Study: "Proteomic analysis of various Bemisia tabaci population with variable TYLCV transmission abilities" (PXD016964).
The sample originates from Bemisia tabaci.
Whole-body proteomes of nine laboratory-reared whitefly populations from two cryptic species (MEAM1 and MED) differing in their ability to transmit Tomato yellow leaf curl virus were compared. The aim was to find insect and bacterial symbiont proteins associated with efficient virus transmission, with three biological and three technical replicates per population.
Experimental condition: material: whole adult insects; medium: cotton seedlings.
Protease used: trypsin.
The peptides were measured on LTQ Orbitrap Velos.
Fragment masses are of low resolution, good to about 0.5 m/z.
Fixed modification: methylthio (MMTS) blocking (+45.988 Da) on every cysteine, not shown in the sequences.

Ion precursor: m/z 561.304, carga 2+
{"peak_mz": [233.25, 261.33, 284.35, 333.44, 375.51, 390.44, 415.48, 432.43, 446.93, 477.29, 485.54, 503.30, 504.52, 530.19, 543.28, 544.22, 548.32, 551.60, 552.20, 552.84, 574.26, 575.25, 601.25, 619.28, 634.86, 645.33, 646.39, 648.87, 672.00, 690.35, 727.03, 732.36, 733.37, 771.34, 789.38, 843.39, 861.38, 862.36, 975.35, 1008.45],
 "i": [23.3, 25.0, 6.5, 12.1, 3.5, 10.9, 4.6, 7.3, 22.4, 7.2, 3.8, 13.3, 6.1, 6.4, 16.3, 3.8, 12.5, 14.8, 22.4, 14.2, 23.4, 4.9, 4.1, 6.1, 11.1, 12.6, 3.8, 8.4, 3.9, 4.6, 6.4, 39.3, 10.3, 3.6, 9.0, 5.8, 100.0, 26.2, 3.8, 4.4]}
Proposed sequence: LFESAAAVWK
Est. probability: 0.99
PTMs: none; Molecular formula: C54H80N12O14; Calculated monoisotopic mass: 1120.5917 Da; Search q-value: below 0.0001; Taxon: Bemisia tabaci; Precursor neutral mass: 1120.593 Da; Order not shown by the fragments: none
Explained peaks:
ion	m/z
y8	861.38
y7	732.36
y8 13C	862.36
b2	261.33
y5	574.26
a2	233.25
prec-H2O++	552.20
y4	503.30
y6	645.33
b5	548.32
y2	333.44
b3	390.44
y7 13C	733.37
b8	789.38
y3	432.43
b4	477.29
b5-H2O	530.19
b6	619.28
y8-H2O	843.39
y5 13C	575.25
b7	690.35
y9	1008.45
b6-H2O	601.25
y6 13C	646.39
b9	975.35
b8-H2O	771.34